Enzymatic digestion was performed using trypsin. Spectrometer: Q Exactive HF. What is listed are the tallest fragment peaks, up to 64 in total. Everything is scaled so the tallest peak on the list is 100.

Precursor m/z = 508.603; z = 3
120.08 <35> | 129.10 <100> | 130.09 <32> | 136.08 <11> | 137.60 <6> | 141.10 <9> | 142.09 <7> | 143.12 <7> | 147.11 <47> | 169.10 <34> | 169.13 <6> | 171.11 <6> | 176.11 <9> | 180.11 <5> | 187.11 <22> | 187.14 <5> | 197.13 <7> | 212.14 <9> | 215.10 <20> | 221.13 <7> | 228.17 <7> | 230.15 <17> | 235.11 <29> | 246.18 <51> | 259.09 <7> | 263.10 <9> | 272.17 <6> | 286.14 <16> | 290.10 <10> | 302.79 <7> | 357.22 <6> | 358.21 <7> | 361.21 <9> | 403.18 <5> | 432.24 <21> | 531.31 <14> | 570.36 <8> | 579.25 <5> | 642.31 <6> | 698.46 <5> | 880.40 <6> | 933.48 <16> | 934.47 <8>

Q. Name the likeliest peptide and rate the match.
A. {"VDFTKSSDLVADVK": 0.99}

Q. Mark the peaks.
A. [(129.10, "y1-H2O"), (246.18, "y2"), (147.11, "y1"), (120.08, "immonium F"), (130.09, "y1-NH3"), (235.11, "internal DF-CO"), (187.11, "a2"), (432.24, "y4"), (215.10, "b2"), (230.15, "internal TK"), (933.48, "y9"), (286.14, "internal VAD"), (531.31, "y5"), (290.10, "internal SSD"), (212.14, "internal TK-H2O"), (361.21, "y3"), (263.10, "internal DF"), (143.12, "internal VA-CO"), (228.17, "y2-H2O"), (171.11, "internal VA"), (880.40, "b8"), (403.18, "internal SSDL")]

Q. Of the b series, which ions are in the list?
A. b2 and b8.

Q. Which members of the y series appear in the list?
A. y1, y2, y3, y4, y5 and y9.